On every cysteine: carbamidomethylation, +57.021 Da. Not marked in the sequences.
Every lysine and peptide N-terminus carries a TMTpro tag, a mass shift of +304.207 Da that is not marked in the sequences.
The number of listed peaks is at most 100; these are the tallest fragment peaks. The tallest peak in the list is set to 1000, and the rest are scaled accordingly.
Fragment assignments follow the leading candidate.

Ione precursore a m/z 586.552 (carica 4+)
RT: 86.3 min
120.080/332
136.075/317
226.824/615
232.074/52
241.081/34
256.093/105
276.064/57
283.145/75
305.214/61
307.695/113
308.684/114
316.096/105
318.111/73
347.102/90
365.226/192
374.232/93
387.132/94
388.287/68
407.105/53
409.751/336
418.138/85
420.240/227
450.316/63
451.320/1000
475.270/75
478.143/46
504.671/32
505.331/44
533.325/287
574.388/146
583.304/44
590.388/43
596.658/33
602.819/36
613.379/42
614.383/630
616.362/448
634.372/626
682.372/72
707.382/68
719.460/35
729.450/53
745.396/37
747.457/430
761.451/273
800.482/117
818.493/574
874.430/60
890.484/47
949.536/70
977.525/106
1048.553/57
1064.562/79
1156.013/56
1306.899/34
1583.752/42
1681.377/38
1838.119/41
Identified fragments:
451.320	y1 +K
614.383	y2 +Y
307.695	y2(2+)
761.451	y3 +F
977.525	y5 +SE
1048.553	y6 +A
420.240	b1 +D
533.325	b2 +I
634.372	b3 +T
747.457	b4 +L
818.493	b5 +A
949.536	b6 +M
1064.562	b7 +D
616.362	b3-18
729.450	b4-18
800.482	b5-18
505.331	a2
719.460	a4
232.074	int(CA)
276.064	int(DC)
318.111	int(AMD)
347.102	int(DCA)
407.105	int(MDC)
418.138	int(DCAA)
478.143	int(AMDC)
120.080	immonium F
136.075	immonium Y
305.214	cleaved tag
Match: DITLAMDCAASEFYK [secure]
Share of listed intensity explained: 69%
Precursor neutral mass: 2342.179 Da
Order not fixed by the main ion series: C8-A9, S11-E12

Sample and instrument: For digestion, trypsin was used. For these measurements the instrument was Orbitrap Fusion Lumos.